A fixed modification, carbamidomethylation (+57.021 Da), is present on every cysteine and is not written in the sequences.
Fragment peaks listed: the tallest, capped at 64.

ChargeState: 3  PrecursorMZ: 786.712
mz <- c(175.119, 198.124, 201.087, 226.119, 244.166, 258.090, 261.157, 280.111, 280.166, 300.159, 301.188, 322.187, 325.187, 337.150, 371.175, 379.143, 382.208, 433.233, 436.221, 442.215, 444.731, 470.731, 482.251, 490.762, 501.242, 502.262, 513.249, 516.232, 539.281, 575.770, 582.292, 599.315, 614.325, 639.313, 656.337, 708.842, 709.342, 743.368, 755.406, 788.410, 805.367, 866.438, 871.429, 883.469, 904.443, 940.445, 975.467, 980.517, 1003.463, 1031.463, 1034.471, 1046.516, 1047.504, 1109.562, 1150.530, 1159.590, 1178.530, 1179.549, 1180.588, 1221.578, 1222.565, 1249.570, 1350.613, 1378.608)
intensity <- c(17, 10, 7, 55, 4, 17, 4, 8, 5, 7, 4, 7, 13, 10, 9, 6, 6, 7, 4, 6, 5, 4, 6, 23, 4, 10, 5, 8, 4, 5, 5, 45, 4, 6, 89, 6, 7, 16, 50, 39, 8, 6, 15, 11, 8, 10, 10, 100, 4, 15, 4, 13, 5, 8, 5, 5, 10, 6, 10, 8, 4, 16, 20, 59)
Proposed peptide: SAADRLEQCFAEPQVGPPTER (near certain)
Modifications: only the fixed ones | Calculated monoisotopic mass: 2357.1070 Da | Matched intensity: 75% | Bonds covered: 14 of 20 | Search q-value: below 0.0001 | Measured neutral mass: 2357.114 Da | Residues the ladder does not order: S1-R5, P18-E20
Peak identities: 175.119 y1, 198.124 PQ-CO internal, 201.087 AE internal, 226.119 PQ internal, 300.159 y5 2+, 325.187 PQV internal, 379.143 CFA internal, 382.208 PQVG internal, 433.233 y8-H2O 2+, 436.221 b8 2+, 482.251 y9-NH3 2+, 490.762 y9 2+, 501.242 b5, 502.262 y4, 516.232 b9 2+, 582.292 y5-NH3, 599.315 y5, 614.325 b6, 639.313 y6-NH3, 656.337 y6, 743.368 b7, 755.406 y7, 866.438 y8-NH3, 871.429 b8, 883.469 y8, 980.517 y9, 1003.463 a9, 1031.463 b9, 1109.562 y10, 1150.530 a10, 1178.530 b10, 1180.588 y11, 1249.570 b11, 1350.613 a12, 1378.608 b12

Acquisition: Species: Streptomyces peucetius subsp. caesius. Proteins were proteolysed with trypsin. Instrument and fragmentation method: Q Exactive HF, HCD.